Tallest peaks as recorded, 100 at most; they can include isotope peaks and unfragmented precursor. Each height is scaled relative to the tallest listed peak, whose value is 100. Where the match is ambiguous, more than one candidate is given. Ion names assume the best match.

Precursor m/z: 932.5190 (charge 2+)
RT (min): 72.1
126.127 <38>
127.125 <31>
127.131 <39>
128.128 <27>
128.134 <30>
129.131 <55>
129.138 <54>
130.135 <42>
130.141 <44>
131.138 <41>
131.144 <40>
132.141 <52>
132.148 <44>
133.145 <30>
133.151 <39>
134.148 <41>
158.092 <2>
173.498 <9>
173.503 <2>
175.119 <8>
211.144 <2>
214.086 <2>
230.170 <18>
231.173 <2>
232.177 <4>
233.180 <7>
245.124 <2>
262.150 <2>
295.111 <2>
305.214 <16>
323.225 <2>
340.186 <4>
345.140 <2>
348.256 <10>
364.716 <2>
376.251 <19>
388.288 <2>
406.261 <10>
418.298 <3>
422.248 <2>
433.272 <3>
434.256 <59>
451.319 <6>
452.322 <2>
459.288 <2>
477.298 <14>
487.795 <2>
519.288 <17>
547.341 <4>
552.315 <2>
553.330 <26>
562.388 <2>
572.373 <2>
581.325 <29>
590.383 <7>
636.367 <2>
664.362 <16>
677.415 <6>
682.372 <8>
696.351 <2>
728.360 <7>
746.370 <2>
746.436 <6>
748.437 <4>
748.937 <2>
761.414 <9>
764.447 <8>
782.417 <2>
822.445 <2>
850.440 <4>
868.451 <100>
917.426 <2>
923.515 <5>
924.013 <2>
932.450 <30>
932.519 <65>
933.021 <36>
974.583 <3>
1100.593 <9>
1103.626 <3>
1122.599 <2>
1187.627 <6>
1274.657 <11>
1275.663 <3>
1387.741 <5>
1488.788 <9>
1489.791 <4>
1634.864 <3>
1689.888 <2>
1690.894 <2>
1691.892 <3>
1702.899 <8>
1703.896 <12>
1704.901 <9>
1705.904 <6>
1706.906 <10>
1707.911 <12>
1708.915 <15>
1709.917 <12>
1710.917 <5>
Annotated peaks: y1 +R = 175.12, y2 +S = 262.15, y5 +GTV = 519.29, y7 +LE = 761.41, y10 +PLE = 1100.59, y11 +S = 1187.63, y12 +S = 1274.66, y13 +I = 1387.74, y14 +T = 1488.79, b1 +(tmtpro)-A = 376.25, b2 +T = 477.30, b3 +I = 590.38, b4 +S = 677.42, b5 +S = 764.45, b7 +PL = 974.58, b8 +E = 1103.63, y1-17 = 158.09, y2-17 = 245.12, b2-18 = 459.29, b3-18 = 572.37, b5-18 = 746.44, a1 = 348.26, a3 = 562.39, parent-18^2+ = 923.52, parent^2+ = 932.52, int(PLE) = 340.19, intact tag = 305.21, reporter ion = 126.13, reporter ion = 127.13, reporter ion = 127.13, reporter ion = 128.13, reporter ion = 128.13, reporter ion = 129.13, reporter ion = 129.14, reporter ion = 130.14, reporter ion = 130.14, reporter ion = 131.14, reporter ion = 131.14, reporter ion = 132.14, reporter ion = 132.15, reporter ion = 133.15, reporter ion = 133.15, reporter ion = 134.15, parent-18^2+ isotope = 924.01, parent^2+ isotope = 933.02, y12 isotope = 1275.66, y14 isotope = 1489.79
Peptide: (tmtpro)-ATISSPLELEGTVSR
Reliability: very high
Molecular formula: C74[13C]7H139N19[15N]2O28; Calculated mass: 1863.0274 Da; Precursor mass error: -2.1 ppm; Share of listed intensity explained: 66%; Bonds covered: 10 of 14; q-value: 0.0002; Protein: BLOC-1-related complex subunit 6 (Borcs6, Q66H43); Neutral mass: 1863.023 Da; Stretches of unproven order: P6-L7, L9-E10, G11-V13

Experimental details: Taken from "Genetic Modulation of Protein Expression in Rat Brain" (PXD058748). Organism(s): Rattus norvegicus. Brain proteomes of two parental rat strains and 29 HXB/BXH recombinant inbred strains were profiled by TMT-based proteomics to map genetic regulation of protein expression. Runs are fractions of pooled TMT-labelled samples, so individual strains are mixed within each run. Sample details: material: whole brain. The protease here was trypsin. The instrument in this experiment was Orbitrap Fusion; ions were fragmented by HCD.